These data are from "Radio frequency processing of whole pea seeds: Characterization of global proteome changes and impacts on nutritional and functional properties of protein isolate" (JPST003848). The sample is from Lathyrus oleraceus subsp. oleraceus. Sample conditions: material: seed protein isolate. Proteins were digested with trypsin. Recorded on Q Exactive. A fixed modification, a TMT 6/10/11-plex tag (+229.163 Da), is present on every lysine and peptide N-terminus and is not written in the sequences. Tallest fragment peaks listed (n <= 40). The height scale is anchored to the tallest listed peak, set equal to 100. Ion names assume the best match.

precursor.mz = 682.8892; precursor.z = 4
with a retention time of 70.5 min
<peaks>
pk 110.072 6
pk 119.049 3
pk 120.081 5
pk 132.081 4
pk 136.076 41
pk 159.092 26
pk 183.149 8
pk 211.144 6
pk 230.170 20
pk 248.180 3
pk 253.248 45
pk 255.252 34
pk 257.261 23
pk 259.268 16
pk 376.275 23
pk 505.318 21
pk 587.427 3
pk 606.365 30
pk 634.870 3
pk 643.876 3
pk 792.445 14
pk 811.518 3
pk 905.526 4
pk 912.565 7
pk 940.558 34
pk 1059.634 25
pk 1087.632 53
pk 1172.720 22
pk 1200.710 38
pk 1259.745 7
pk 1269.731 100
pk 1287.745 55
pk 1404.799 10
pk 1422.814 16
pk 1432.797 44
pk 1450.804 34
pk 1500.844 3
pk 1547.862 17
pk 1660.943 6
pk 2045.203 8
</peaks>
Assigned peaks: 376.28 = y(1) | 505.32 = y(2) | 606.37 = y(3) | 792.45 = y(4) | 905.53 = y(5) | 587.43 = b(1) | 811.52 = b(3) | 940.56 = b(4) | 1087.63 = b(5) | 1200.71 = b(6) | 1287.75 = b(7) | 1450.80 = b(8) | 1547.86 = b(9) | 1660.94 = b(10) | 1269.73 = b(7)-H2O | 1432.80 = b(8)-H2O | 912.57 = a(4) | 1059.63 = a(5) | 1172.72 = a(6) | 1259.75 = a(7) | 1422.81 = a(8) | 183.15 = PI-CO internal | 211.14 = PI internal | 110.07 = immonium H | 120.08 = immonium F | 136.08 = immonium Y | 159.09 = immonium W | 230.17 = whole tag
First choice: KHSEFISYPIYLWTEK
ID confidence: 99%
Modified residues: only the fixed ones | Theoretical neutral mass: 2727.5245 Da | Precursor error: +1.2 ppm | Intensity explained: 81% | Cleavages seen: 14 of 15 | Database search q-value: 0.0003